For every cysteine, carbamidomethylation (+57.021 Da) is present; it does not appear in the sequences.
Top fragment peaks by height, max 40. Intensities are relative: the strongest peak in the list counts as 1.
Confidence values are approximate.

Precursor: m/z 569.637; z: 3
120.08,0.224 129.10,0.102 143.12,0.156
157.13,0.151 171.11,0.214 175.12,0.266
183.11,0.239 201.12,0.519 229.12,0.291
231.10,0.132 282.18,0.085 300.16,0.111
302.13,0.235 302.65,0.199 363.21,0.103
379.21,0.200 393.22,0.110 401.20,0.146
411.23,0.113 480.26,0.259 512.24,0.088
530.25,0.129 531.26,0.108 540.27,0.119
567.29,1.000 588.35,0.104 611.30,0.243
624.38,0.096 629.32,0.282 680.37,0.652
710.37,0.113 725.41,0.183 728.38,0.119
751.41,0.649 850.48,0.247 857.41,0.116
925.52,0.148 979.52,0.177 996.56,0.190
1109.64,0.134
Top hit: EVVTEAVEVAISTGFR
Match confidence: 99%
Modifications: none; Molecular formula: C75H123N19O26; Matched intensity: 70%; Organism: Echinococcus multilocularis; Observed mass: 1705.889 Da
Ions assigned: 175.12 y1 +R | 379.21 y3 +GF | 480.26 y4 +T | 567.29 y5 +S | 680.37 y6 +I | 751.41 y7 +A | 850.48 y8 +V | 979.52 y9 +E | 229.12 b2 +EV | 629.32 b6 | 728.38 b7 +V | 411.23 b4-H2O | 540.27 b5-H2O | 611.30 b6-H2O | 710.37 b7-H2O | 201.12 a2 | 231.10 int(TE) | 300.16 int(EAV) | 302.13 int(TEA) | 401.20 int(VTEA) | 120.08 immonium F
Probably mixed in: IGLQSVLATVHQLATR [z=3] - 171.11 b2 | 588.35 y5 | 725.41 y6 | 925.52 y8 | 996.56 y9 | 1109.64 y10

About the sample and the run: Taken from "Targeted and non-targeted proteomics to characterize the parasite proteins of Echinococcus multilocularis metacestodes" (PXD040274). Material from Echinococcus multilocularis was analysed. Sample conditions: material: metacestode vesicle tissue; method: nanoLC C18, Q Exactive, data-dependent label-free. Digestion enzyme: trypsin. MS/MS fragmentation: HCD.